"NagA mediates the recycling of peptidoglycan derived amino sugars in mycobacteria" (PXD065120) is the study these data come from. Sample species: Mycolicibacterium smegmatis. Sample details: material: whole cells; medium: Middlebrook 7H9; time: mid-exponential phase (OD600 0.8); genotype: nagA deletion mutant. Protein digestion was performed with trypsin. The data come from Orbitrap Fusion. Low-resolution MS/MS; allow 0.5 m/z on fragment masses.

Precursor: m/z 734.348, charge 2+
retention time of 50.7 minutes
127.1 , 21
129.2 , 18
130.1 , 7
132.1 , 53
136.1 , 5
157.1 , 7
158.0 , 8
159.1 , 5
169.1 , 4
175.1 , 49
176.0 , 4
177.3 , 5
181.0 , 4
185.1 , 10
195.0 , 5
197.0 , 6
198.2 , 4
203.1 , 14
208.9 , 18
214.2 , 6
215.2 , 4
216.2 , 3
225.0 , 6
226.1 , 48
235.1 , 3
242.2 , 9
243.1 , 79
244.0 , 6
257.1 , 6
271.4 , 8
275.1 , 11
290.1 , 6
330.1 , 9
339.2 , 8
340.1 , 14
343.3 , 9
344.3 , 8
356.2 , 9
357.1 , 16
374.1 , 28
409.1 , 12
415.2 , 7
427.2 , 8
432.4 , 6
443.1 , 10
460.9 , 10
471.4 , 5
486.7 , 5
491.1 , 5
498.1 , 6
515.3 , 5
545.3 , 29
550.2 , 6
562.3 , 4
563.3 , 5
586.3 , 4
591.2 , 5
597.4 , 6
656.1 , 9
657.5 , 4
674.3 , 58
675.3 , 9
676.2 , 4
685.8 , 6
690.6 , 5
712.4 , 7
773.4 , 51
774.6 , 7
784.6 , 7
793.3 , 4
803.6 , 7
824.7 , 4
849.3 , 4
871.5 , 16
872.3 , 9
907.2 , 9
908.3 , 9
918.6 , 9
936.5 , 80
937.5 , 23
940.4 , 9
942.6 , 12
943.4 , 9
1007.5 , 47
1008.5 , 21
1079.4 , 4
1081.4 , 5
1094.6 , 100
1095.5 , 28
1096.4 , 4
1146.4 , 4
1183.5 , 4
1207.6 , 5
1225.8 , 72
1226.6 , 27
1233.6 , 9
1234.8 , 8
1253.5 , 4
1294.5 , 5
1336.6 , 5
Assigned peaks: y1 175.1; y3 432.4; y4 545.3; y5 674.3; y6 773.4; y7 936.5; y8 1007.5; y9 1094.6; y10 1225.8; b2 243.1; b3 374.1; y1-H2O 157.1; y3-NH3 415.2; y10-H2O 1207.6; y11-NH3 1336.6; b2-NH3 226.1; b3-H2O 356.2; b3-NH3 357.1; b4-H2O 443.1; b5-NH3 515.3; b10-H2O 1146.4; Imm-Y 136.1; y5 M+1 675.3; y6 M+1 774.6; y7 M+1 937.5; y8 M+1 1008.5; y9 M+1 1095.5; y10 M+1 1226.6
Proposed peptide: NQMSAYVELQER
Confidence: very strong
Other candidates: -
Mods: none
Molecular formula: C61H98N18O22S
Calculated monoisotopic mass: 1466.6824 Da
Matched intensity: 60%
Backbone bonds with an ion: 9 of 11
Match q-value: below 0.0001
Protein match: Isocitrate lyase (icl, I7G4E1)